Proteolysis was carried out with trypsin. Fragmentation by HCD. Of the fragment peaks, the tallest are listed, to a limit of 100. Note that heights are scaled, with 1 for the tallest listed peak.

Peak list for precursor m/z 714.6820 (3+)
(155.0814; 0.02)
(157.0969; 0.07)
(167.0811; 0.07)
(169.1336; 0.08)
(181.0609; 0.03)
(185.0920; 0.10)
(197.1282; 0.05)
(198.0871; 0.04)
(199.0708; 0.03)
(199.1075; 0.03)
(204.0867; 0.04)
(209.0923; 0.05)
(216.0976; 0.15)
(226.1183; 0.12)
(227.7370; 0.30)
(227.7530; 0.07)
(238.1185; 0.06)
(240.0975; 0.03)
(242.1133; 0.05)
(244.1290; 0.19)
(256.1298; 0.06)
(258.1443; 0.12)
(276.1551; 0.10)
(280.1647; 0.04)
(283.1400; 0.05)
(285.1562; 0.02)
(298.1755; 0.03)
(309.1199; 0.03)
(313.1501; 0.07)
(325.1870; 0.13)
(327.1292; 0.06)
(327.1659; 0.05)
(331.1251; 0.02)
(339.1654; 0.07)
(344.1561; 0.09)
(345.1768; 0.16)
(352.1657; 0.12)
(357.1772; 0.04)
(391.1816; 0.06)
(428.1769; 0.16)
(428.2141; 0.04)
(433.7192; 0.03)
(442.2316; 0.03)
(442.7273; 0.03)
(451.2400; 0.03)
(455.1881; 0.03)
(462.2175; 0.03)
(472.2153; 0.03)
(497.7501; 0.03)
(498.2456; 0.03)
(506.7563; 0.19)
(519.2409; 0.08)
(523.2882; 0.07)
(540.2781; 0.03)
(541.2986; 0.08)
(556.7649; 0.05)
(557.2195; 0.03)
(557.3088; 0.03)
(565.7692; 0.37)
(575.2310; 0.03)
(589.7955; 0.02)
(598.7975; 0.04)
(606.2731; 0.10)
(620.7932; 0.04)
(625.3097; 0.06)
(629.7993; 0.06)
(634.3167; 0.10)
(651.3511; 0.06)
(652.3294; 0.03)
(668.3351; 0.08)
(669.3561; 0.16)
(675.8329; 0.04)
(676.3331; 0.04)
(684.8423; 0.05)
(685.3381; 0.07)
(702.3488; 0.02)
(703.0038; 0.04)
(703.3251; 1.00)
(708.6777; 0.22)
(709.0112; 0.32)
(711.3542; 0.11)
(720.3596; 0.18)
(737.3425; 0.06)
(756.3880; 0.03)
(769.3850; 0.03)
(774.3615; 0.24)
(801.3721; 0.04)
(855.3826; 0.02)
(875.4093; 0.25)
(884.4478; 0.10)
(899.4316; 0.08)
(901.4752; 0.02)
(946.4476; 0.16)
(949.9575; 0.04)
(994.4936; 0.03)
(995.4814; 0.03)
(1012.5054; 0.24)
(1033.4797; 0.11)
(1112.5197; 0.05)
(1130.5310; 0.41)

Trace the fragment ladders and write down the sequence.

The uncharged mass of the precursor at m/z 714.6820 (3+) is 2141.024 Da.

y ions: C-terminus first, starting mass water plus a proton (19.018):
y2 276.1551: +257.1373 = a mass that would fit E + K, or R + T
y3 391.1816: +115.0265 = D
y4 462.2175: +71.0359 = A
y5 519.2409: +57.0234 = G
y6 606.2731: +87.0322 = S
y7 703.3251: +97.0520 = P
y8 774.3615: +71.0364 = A
y9 875.4093: +101.0478 = T
y10 946.4476: +71.0383 = A
y11 1033.4797: +87.0321 = S
y12 1130.5310: +97.0513 = P
From the last y ion to the intact peptide (MH+): 1011.50 = a gap that this step does not resolve

Reading from the N-terminal end, the b series starts at a proton (1.007):
b2 244.1290: +243.1217 = a mass that would fit D + K, or R + S
b3 345.1768: +101.0478 = T
b4 442.2316: +97.0548 = P
b5 541.2986: +99.0670 = V
b6 669.3561: +128.0575 = Q
b7 756.3880: +87.0319 = S
b8 884.4478: +128.0598 = Q
b9 1012.5054: +128.0576 = Q

Combined: <gap 243.1217>TPVQSQQPSATAPSGAD<gap 257.1373>. These steps give only the mass of each gap.

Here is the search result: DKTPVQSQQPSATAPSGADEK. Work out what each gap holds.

DK weighs 243.122, for the gap of 243.1217.
EK weighs 257.138, for the gap of 257.1373.
The peptide's calculated mass is 2141.024 Da.

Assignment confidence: 0.99
Explained peaks:
276.1551: y2+
391.1816: y3+
462.2175: y4+
519.2409: y5+
606.2731: y6+
703.3251: y7+
352.1657: y7++
774.3615: y8+
875.4093: y9+
946.4476: y10+
1033.4797: y11+
1130.5310: y12+
565.7692: y12++
629.7993: y13++
737.3425: y15++
801.3721: y16++
899.4316: y18++
949.9575: y19++
244.1290: b2+
345.1768: b3+
442.2316: b4+
541.2986: b5+
669.3561: b6+
756.3880: b7+
884.4478: b8+
442.7273: b8++
1012.5054: b9+
506.7563: b9++
598.7975: b11++
634.3167: b12++
684.8423: b13++
720.3596: b14++
258.1443: y2-H2O+
1112.5197: y12-H2O+
556.7649: y12-H2O++
620.7932: y13-H2O++
226.1183: b2-H2O+
327.1659: b3-H2O+
523.2882: b5-H2O+
651.3511: b6-H2O+
652.3294: b6-NH3+
433.7192: b8-H2O++
994.4936: b9-H2O+
995.4814: b9-NH3+
497.7501: b9-H2O++
498.2456: b9-NH3++
589.7955: b11-H2O++
625.3097: b12-H2O++
675.8329: b13-H2O++
676.3331: b13-NH3++
711.3542: b14-H2O++
708.6777: precursor-H2O+++
709.0112: precursor-NH3+++
157.0969: int PS-CO
167.0811: int PS-H2O
169.1336: int PV-CO
185.0920: int PS
197.1282: int PV
198.0871: int QS-H2O
199.1075: int TP
216.0976: int QS
238.1185: int PSA-H2O
242.1133: int PSG
256.1298: int PSA
280.1647: int TPV-H2O
298.1755: int TPV
313.1501: int QPS
325.1870: int PVQ
331.1251: int SGAD
344.1561: int QSQ
357.1772: int PSAT
428.1769: int PSGAD
428.2141: int PSATA
472.2153: int QSQQ
540.2781: int PVQSQ
557.2195: int PSGADE
668.3351: int PVQSQQ
685.3381: b13++ 13C